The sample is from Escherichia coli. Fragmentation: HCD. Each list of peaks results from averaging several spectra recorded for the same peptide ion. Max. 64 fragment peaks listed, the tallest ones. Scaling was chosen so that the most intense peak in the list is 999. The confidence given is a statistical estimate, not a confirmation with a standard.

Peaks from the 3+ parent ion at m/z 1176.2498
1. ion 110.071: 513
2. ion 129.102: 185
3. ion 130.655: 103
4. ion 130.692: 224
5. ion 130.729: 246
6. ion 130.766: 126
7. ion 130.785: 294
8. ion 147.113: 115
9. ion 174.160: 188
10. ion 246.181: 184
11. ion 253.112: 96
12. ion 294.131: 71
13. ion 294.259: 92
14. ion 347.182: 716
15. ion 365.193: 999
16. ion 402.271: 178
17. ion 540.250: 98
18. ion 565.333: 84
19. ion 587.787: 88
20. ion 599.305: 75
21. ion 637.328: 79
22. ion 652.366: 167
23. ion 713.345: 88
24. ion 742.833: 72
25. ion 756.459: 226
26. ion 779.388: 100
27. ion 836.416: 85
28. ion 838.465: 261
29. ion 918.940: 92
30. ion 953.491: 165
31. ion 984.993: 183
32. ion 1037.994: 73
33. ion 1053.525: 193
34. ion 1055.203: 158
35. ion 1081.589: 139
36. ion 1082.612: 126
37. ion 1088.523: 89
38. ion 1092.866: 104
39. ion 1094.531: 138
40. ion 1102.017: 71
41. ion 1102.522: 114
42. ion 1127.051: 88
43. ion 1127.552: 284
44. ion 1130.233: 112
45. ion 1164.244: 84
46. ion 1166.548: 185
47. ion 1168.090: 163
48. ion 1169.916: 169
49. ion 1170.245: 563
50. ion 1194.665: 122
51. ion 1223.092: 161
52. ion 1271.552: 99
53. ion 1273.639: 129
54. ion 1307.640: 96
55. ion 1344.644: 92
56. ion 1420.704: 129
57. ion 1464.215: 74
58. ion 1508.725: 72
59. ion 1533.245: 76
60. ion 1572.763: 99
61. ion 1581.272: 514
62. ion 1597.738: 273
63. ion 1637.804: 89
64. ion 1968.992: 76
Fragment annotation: y(1) +K 147.113, y(2) +V 246.181, y(4) +GV 402.271, y(5) +Y 565.333, y(6) +S 652.366, y(8) +SV 838.465, y(9) +D 953.491, y(10) +K 1081.589, y(11) +I 1194.665, y(22)²⁺ 1127.552, y(25)²⁺ +NFV 1307.640, y(29)²⁺ 1533.245, b(3) +HNL 365.193, b(5) +PH 599.305, b(6) +N 713.345, b(10)²⁺ 587.787, b(11) +V 1273.639, b(11)²⁺ 637.328, b(12) +F 1420.704, b(13)²⁺ +H 779.388, b(15)²⁺ +GG 836.416, b(20)²⁺ 1037.994, b(21)²⁺ +Q[+0.9840] 1102.522, y(1)-H2O 129.102, y(23)-H2O²⁺ 1168.090, y(30)-H2O²⁺ 1572.763, b(3)-H2O 347.182, precursor-H2O³⁺ 1170.245, imm H 110.071
Assignment: HNLPHNSLNFVFHGGSGSTAQ[+0.9840]EIKDSVSYGVVK
Match confidence: medium
Close rivals: HNLPHNSLN[+0.9840]FVFHGGSGSTAQEIKDSVSYGVVK (very low)
Localization is not certain.
Source protein: Fructose-bisphosphate aldolase class 2 (fbaA, P0AB71)